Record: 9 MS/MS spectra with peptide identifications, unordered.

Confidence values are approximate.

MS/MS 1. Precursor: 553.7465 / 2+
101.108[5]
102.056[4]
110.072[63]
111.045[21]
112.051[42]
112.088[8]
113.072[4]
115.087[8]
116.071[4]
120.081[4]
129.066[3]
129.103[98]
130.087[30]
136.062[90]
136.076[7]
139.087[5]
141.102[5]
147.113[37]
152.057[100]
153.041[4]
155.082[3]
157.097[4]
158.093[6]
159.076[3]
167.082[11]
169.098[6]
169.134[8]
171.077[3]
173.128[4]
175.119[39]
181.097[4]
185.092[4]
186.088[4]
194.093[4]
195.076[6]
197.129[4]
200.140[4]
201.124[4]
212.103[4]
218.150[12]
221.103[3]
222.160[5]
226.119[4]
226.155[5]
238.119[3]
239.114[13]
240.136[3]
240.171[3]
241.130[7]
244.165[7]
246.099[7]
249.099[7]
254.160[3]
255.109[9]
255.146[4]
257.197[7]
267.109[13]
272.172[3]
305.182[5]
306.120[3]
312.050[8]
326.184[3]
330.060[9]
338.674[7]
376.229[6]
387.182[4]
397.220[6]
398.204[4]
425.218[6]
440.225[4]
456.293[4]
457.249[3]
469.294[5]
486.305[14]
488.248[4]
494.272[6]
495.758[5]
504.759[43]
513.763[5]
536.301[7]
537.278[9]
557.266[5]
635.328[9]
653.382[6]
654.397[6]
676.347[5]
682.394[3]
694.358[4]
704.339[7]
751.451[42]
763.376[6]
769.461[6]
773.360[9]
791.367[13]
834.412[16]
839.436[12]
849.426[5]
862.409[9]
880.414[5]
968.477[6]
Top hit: TRTES[Phospho]FSAK - 0.90
Elemental formula: C43H72N13O19P
Identified fragments: 129.103 [y1-H2O], 504.759 [p-H3PO4++], 147.113 [y1], 130.087 [y1-NH3], 791.367 [b7-H3PO4], 218.150 [y2], 862.409 [b8-H3PO4], 112.088 [R-NH3 immonium], 704.339 [b6-H3PO4], 241.130 [b2-NH3], 305.182 [y3], 557.266 [b5-H3PO4], 101.108 [K immonium], 102.056 [E immonium], 120.081 [F immonium], 200.140 [y2-H2O], 201.124 [y2-NH3], 488.248 [b4]

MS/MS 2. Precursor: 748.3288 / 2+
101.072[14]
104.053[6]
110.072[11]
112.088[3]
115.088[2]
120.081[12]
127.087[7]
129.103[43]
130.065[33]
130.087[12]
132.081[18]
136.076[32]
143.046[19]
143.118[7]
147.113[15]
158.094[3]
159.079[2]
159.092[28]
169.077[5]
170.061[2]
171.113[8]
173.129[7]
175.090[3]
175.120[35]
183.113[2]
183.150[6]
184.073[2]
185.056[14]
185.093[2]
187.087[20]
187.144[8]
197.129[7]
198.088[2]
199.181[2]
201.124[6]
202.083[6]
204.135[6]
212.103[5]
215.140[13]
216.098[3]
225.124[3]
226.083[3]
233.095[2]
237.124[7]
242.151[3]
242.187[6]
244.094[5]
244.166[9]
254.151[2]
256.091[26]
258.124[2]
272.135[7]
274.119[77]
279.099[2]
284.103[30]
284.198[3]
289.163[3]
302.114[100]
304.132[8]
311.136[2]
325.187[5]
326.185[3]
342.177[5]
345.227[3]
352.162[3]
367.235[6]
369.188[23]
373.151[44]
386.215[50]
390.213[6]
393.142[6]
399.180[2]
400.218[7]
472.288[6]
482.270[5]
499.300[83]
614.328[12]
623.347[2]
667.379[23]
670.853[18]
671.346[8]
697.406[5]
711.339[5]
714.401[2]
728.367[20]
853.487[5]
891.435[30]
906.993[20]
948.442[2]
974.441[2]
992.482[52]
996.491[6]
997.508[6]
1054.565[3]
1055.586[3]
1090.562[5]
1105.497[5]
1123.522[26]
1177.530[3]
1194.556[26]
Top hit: DWAMTYNDLPNR - 0.90
Elemental formula: C65H94N18O21S
Identified fragments: 302.114 [b2], 499.300 [y4], 274.119 [a2], 992.482 [y8], 386.215 [y3], 373.151 [b3], 175.120 [y1], 136.076 [Y immonium], 284.103 [b2-H2O], 891.435 [y7], 159.092 [W immonium], 1123.522 [y9], 1194.556 [y10], 369.188 [y3-NH3], 728.367 [y6], 614.328 [y5], 304.132 [AMT internal], 272.135 [y2-NH3], 393.142 [YND internal], 104.053 [M immonium], 212.103 [PN internal], 325.187 [LPN internal], 711.339 [y6-NH3], 482.270 [y4-NH3], 112.088 [R-NH3 immonium], 289.163 [y2], 1177.530 [y10-NH3], 158.094 [y1-NH3], 233.095 [MT internal], 258.124 [WA internal]

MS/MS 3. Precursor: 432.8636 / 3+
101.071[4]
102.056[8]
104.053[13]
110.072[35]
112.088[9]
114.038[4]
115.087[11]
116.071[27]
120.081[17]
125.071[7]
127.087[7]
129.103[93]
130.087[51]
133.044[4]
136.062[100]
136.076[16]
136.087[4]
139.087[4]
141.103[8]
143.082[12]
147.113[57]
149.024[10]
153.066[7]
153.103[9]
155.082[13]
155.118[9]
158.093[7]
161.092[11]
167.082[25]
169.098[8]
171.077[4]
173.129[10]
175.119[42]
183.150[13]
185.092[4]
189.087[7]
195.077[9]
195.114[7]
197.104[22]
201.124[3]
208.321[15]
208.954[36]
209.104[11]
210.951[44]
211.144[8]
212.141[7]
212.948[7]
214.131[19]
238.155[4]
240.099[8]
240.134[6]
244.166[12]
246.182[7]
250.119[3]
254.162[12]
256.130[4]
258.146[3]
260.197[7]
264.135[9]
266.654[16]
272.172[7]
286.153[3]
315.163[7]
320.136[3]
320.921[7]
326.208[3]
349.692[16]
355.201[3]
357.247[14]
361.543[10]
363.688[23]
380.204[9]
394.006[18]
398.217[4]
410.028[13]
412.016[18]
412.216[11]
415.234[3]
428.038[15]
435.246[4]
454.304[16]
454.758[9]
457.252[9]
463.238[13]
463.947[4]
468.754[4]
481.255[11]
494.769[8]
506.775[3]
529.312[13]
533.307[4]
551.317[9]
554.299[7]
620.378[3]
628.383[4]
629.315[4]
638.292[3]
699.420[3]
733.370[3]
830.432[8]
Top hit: GRPST[Phospho]PS[Phospho]PPLK - 0.95
Elemental formula: C50H87N15O21P2
Identified fragments: 129.103 [y1-H2O], 147.113 [y1], 130.087 [y1-NH3], 197.104 [b2-NH3], 214.131 [b2], 454.304 [y4], 357.247 [y3], 481.255 [b5-H3PO4], 380.204 [b4-H2O], 112.088 [R-NH3 immonium], 260.197 [y2], 398.217 [b4], 620.378 [y6-H3PO4]

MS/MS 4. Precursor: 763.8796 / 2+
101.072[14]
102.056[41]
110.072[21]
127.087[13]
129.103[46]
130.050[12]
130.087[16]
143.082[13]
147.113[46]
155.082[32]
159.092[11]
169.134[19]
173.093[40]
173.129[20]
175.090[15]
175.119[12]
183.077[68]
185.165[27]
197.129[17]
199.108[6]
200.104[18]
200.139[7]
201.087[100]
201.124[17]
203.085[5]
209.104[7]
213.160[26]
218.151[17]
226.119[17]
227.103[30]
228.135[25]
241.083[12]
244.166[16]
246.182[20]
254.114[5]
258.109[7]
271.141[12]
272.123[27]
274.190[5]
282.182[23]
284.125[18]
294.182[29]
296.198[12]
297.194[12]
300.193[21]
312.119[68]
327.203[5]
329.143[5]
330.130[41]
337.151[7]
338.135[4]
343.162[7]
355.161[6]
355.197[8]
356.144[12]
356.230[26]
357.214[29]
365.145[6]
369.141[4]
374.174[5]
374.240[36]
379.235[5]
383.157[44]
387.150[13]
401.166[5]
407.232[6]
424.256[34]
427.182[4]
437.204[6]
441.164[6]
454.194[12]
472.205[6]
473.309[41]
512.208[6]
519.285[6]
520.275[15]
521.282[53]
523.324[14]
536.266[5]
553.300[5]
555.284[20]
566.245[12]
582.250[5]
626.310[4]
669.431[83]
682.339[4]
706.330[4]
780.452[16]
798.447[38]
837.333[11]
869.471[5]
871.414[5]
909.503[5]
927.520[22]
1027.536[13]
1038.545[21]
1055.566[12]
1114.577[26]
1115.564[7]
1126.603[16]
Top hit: EAEAAQEEPVVQVK - 0.90
Elemental formula: C65H107N17O25
Identified fragments: 201.087 [b2], 669.431 [y6], 183.077 [b2-H2O], 312.119 [b3-H2O], 147.113 [y1], 129.103 [y1-H2O], 383.157 [b4-H2O], 330.130 [b3], 102.056 [a1], 473.309 [y4], 173.093 [a2], 374.240 [y3], 424.256 [PVVQ internal], 227.103 [EP internal], 357.214 [y3-NH3], 272.123 [AEA internal], 356.230 [y3-H2O], 228.135 [VQ internal], 927.520 [y8], 1038.545 [y9-NH3], 246.182 [y2], 169.134 [PV-CO internal], 200.104 [AQ internal], 197.129 [PV internal], 130.087 [y1-NH3], 1126.603 [y10], 101.072 [Q immonium], 523.324 [PVVQV internal], 143.082 [AA internal], 387.150 [QEE internal], 271.141 [AAQ internal], 454.194 [b5-H2O], 296.198 [PVV internal], 1055.566 [y9], 356.144 [EEP internal], 258.109 [QE internal], 343.162 [AEAA internal], 200.139 [VQ-CO internal], 199.108 [EP-CO internal], 472.205 [b5], 519.285 [y9-H2O++], 401.166 [b4], 909.503 [y8-H2O], 254.114 [AEA-H2O internal], 582.250 [b6-H2O], 327.203 [VVQ internal], 338.135 [EEP-H2O internal], 369.141 [QEE-H2O internal]

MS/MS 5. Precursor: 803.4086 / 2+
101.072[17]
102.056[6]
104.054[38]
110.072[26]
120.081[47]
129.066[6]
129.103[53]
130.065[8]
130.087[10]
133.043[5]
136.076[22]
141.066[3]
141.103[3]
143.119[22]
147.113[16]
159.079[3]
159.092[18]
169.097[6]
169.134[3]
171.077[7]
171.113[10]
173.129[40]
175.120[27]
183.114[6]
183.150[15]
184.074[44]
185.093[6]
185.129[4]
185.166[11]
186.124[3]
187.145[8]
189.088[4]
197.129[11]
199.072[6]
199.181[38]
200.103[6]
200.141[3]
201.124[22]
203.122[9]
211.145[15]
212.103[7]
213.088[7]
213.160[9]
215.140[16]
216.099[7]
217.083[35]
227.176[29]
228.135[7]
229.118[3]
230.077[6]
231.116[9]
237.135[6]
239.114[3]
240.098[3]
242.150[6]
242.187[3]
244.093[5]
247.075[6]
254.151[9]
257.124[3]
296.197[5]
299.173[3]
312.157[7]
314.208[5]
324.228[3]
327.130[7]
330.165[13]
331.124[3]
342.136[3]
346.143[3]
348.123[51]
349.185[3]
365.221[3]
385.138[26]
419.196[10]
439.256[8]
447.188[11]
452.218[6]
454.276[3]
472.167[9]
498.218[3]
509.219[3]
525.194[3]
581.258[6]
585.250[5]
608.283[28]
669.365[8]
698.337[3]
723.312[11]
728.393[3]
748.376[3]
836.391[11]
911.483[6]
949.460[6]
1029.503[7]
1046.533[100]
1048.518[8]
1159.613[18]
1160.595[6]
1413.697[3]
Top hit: TDMVLPLLDVC[Carbamidomethyl]SSR - 0.90
Elemental formula: C67H116N18O23S2
Identified fragments: 1046.533 [y9], 348.123 [b3], 104.054 [M immonium], 217.083 [b2], 608.283 [y5], 175.120 [y1], 1159.613 [y10], 723.312 [y6], 447.188 [b4], 836.391 [y7], 419.196 [a4], 439.256 [PLLD internal], 1029.503 [y9-NH3], 199.072 [b2-H2O], 949.460 [y8], 133.043 [C(cam) immonium], 189.088 [a2], 346.143 [DMV internal], 324.228 [LPL internal], 1413.697 [b13-H2O], 349.185 [y3], 509.219 [y4]

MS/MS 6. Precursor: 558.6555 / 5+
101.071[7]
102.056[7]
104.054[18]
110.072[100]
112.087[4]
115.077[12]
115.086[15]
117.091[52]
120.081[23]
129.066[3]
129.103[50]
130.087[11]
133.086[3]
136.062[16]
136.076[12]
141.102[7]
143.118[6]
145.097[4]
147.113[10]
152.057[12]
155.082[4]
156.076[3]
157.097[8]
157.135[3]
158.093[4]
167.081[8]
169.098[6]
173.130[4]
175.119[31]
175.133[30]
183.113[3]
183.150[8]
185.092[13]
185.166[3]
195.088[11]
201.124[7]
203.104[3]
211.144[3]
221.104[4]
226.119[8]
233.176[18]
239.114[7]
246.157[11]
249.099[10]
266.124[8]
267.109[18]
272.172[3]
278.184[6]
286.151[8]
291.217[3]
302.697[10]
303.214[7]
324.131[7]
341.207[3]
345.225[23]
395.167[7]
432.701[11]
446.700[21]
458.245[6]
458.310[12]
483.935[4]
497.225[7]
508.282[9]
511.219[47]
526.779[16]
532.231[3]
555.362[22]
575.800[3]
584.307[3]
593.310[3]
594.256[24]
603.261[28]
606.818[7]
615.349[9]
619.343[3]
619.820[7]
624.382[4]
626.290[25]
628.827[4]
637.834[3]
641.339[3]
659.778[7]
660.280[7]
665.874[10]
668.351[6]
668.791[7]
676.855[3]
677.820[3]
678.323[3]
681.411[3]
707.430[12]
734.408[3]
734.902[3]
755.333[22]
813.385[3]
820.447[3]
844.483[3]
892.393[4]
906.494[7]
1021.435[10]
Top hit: REPGADEHEPSMVAGHEHTS[Phospho]PLVAR - 0.90; else REPGADEHEPSMVAGHEHT[Phospho]SPLVAR - 0.05
Elemental formula: C113H178N37O42PS
Identified fragments for the leading candidate: 110.072 [H immonium], 511.219 [b9++], 175.119 [y1], 603.261 [b11++], 626.290 [b6], 594.256 [b11-H2O++], 345.225 [y3], 555.362 [y5], 755.333 [b7], 446.700 [b8++], 104.054 [M immonium], 267.109 [EH internal], 185.092 [PS internal], 458.310 [y4], 246.157 [y2], 195.088 [GH internal], 1021.435 [b9], 249.099 [EH-H2O internal], 183.150 [PL-CO internal], 157.097 [PS-CO internal], 286.151 [b2], 266.124 [AGH internal], 167.081 [PS-H2O internal], 226.119 [PGA internal], 101.071 [GA-CO internal], 102.056 [E immonium], 660.280 [b12-H2O++ 13C], 659.778 [b12-H2O++], 324.131 [GHE internal], 395.167 [AGHE internal], 239.114 [HT internal], 278.184 [y5++], 221.104 [HT-H2O internal], 892.393 [b8], 155.082 [PG internal], 624.382 [y6-H3PO4], 112.087 [R-NH3 immonium], 158.093 [y1-NH3], 628.827 [y12-H3PO4++], 211.144 [PL internal], 129.066 [GA internal], 678.323 [y12++ 13C], 677.820 [y12++], 593.310 [y11-H3PO4++]

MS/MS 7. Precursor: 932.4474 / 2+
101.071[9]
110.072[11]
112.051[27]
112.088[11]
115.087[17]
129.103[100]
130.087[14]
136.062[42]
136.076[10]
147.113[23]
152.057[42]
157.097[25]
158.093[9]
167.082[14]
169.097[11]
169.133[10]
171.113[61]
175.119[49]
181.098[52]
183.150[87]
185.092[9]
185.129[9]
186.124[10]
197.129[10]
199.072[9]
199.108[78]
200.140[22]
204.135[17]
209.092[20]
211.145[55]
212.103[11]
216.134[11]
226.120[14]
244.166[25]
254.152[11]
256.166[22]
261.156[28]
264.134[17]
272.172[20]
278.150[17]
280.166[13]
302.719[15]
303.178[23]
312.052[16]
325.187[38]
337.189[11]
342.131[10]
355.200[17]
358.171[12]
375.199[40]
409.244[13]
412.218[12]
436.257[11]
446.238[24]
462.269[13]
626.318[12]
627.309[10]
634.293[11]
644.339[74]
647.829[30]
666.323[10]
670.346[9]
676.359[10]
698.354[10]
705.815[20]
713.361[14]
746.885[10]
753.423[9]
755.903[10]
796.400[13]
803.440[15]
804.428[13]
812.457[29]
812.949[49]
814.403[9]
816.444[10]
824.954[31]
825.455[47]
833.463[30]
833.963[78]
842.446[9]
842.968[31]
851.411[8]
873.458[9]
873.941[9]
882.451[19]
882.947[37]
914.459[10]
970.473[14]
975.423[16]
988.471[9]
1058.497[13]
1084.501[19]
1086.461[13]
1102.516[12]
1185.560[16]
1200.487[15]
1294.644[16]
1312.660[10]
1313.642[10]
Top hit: VGVPTPINSSTS[Phospho]PTANGGK - 0.90
Elemental formula: C75H127N22O31P
Identified fragments: 129.103 [a2], 644.339 [y7], 375.199 [y4], 325.187 [PIN internal], 261.156 [y3], 157.097 [b2], 446.238 [y5], 147.113 [y1], 256.166 [b3], 705.815 [y14++], 204.135 [y2], 355.200 [GVPT internal], 1200.487 [y12], 713.361 [y8-H3PO4], 130.087 [y1-NH3], 409.244 [PTPI internal], 1086.461 [y11], 412.218 [PINS internal], 1102.516 [y12-H3PO4], 358.171 [y4-NH3], 626.318 [y7-H2O], 254.152 [GVP internal], 436.257 [b5-H2O], 186.124 [y2-H2O], 1312.660 [y14-H3PO4], 627.309 [y7-NH3], 988.471 [y11-H3PO4], 814.403 [y9-H3PO4]

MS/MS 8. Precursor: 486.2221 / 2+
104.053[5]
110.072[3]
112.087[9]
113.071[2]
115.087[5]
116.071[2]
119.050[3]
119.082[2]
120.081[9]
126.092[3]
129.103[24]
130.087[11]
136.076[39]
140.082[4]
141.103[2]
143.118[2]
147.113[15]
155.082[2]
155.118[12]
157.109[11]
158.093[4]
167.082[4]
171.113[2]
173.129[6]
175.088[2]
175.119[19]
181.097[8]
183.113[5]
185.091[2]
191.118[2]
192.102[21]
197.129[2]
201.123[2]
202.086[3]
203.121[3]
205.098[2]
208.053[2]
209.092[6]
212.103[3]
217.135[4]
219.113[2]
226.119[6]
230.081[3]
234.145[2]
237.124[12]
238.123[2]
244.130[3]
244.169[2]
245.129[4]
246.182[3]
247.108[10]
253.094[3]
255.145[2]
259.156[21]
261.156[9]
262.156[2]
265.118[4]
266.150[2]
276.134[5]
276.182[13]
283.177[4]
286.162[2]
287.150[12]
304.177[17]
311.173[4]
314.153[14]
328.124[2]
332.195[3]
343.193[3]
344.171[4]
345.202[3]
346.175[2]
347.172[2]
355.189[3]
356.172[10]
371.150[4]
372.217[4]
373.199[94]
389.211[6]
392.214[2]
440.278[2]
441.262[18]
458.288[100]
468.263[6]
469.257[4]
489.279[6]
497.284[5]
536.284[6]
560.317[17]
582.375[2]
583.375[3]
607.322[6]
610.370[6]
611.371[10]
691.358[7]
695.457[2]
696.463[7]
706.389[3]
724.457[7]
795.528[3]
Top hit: S[Phospho]LMASNLR - 0.90
Elemental formula: C36H67N12O15PS
Identified fragments: 175.119 [y1], 560.317 [y5], 314.153 [b3-H3PO4], 157.109 [y1-H2O], 112.087 [R-NH3 immonium], 691.358 [y6], 489.279 [y4], 183.113 [b2-H3PO4], 104.053 [M immonium], 158.093 [y1-NH3], 253.094 [a2]

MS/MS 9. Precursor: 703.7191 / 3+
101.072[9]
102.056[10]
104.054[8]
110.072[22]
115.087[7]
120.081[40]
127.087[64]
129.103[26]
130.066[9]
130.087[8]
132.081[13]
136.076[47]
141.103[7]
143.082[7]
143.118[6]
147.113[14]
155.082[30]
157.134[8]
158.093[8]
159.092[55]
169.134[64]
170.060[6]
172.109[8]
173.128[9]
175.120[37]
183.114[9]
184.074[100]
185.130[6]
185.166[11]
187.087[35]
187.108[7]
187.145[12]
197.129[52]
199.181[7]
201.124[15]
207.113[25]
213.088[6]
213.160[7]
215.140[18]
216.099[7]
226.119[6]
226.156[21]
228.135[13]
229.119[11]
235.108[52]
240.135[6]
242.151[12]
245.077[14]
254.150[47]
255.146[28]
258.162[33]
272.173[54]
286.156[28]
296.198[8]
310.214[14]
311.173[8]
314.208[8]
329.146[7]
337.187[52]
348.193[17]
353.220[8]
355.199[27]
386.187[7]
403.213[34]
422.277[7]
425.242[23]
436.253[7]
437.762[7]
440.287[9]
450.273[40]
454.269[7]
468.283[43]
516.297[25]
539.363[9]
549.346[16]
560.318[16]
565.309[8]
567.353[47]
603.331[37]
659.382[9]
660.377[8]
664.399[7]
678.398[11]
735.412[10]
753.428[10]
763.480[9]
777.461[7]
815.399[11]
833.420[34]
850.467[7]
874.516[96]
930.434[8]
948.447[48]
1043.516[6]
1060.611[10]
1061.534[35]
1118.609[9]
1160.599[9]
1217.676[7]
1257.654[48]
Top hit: VWPGVTIVPVLDETSIMPR - 0.99
Elemental formula: C97H157N23O27S
Identified fragments: 159.092 [W immonium], 272.173 [y2], 948.447 [y8], 1257.654 [y11], 567.353 [PGVTIV internal], 254.150 [PGV internal], 468.283 [PGVTI internal], 603.331 [y5], 175.120 [y1], 1061.534 [y9], 403.213 [y3], 833.420 [y7], 258.162 [a2], 286.156 [b2], 255.146 [y2-NH3], 355.199 [PGVT internal], 516.297 [y4], 425.242 [PVLD internal], 310.214 [IVP internal], 753.428 [b7], 102.056 [E immonium], 735.412 [y13++], 1160.599 [y10], 296.198 [VPV internal], 314.208 [VTI internal], 158.093 [y1-NH3], 104.054 [M immonium], 930.434 [y8-H2O], 386.187 [y3-NH3], 1043.516 [y9-H2O]

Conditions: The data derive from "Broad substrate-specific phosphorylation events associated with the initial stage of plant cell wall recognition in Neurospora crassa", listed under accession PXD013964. The sample material stems from Neurospora crassa. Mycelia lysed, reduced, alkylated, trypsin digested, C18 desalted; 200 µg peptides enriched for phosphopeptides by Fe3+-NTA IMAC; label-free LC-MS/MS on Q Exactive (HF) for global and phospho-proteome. Cleavage enzyme: trypsin.